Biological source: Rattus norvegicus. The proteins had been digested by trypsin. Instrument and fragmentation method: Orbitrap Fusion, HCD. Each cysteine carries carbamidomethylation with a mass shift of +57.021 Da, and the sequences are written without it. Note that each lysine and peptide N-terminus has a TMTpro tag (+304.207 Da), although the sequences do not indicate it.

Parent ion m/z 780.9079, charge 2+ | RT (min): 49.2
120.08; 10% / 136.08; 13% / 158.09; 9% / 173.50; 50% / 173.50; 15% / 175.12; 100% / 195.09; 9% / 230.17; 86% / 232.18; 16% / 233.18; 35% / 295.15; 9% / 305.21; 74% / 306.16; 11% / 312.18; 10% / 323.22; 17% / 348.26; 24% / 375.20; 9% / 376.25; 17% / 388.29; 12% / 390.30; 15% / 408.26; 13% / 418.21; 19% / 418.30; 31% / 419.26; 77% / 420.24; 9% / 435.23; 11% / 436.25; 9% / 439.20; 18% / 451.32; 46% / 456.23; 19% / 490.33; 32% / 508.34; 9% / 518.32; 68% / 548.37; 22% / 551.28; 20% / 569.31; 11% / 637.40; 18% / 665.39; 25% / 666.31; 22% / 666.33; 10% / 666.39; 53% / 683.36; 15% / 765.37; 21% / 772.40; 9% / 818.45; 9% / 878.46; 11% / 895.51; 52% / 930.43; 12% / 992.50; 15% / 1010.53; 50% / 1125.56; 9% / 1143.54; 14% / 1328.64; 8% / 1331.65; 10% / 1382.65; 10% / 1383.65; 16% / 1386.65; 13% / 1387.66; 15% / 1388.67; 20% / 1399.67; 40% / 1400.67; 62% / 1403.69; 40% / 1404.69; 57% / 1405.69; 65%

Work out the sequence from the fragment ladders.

The precursor has m/z 780.9079 and charge 2+, which gives a neutral mass of 1559.801 Da.

The y-ion series, read from the C-terminus, with a start of 19.018 (water plus a proton):
y1 175.12: +156.10 = R
y2 312.18: +137.06 = H
y4 456.23: +144.05 = a gap (could be G + S, in either order)
y5 569.31: +113.08 = L/I
y6 683.36: +114.05 = N
y8 895.51: +212.15 = a gap (could be L/I + V, in either order)
y9 1010.53: +115.02 = D
y10 1125.56: +115.03 = D
Step from the final y ion to the whole peptide (MH+): 435.25 = M with the terminal +304.21

b ladder from the N-terminus, baseline proton = 1.007:
b1 436.25: +435.24 = M with the terminal +304.21
b2 551.28: +115.03 = D
b3 666.31: +115.03 = D
b4 765.37: +99.06 = V
b5 878.46: +113.09 = L/I
b6 992.50: +114.04 = N

These singly charged ions give only part of the sequence: MDDVLNL{144.05}HR. Each L may be isoleucine.

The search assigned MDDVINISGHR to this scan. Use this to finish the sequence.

144.05 = SG (calculated 144.053)
Total: 1559.805 Da calculated, 1559.801 Da from the precursor.

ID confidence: very high
Marked peaks: y1 at 175.12; y2 at 312.18; y4 at 456.23; y5 at 569.31; y6 at 683.36; y8 at 895.51; y9 at 1010.53; y10 at 1125.56; b1 at 436.25; b2 at 551.28; b3 at 666.31; b4 at 765.37; b5 at 878.46; b6 at 992.50; y1-NH3 at 158.09; y2-NH3 at 295.15; y4-NH3 at 439.20; y6-NH3 at 666.33; a1 at 408.26; prec-NH3²⁺ at 772.40; cleaved tag at 305.21